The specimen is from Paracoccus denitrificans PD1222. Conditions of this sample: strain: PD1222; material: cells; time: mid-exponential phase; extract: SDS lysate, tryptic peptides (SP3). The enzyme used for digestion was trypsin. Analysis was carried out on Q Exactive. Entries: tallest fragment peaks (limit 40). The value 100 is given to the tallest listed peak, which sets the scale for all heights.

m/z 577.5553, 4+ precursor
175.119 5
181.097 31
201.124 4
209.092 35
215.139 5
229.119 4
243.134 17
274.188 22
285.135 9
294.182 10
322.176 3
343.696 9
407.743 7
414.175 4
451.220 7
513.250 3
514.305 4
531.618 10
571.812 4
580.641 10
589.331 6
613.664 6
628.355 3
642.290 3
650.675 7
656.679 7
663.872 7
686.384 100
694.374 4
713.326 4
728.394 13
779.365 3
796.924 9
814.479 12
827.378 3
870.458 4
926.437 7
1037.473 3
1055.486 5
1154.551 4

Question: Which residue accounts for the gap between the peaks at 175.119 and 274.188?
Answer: The observed gap, 99.069, agrees with the residue mass of valine (V), 99.068.

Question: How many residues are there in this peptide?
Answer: It has 20 residues.

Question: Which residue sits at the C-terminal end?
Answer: Arginine, i.e. R.

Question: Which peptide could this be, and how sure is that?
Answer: EPIEVFHEALDNVKPSVEVR
Confidence: 0.99

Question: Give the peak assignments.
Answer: y1+ = 175.119 | internal-EV-CO = 201.124 | b2-H2O+ = 209.092 | internal-IE-CO = 215.139 | internal-EV = 229.119 | internal-IE = 243.134 | y2+ = 274.188 | internal-FH = 285.135 | b3-H2O+ = 322.176 | y6++ = 343.696 | y7++ = 407.743 | internal-FHE = 414.175 | b4-H2O+ = 451.220 | internal-EVFH = 513.250 | y14+++ = 531.618 | y10++ = 571.812 | y15+++ = 580.641 | y5+ = 589.331 | y16+++ = 613.664 | y11++ = 628.355 | y17+++ = 656.679 | y12++ = 663.872 | y6+ = 686.384 | y18+++ = 694.374 | y13++ = 728.394 | y14++ = 796.924 | y7+ = 814.479 | y15++ = 870.458

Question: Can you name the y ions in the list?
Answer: y1, y2, y5, y6, y7, y10, y11, y12, y13, y14, y15, y16, y17 and y18.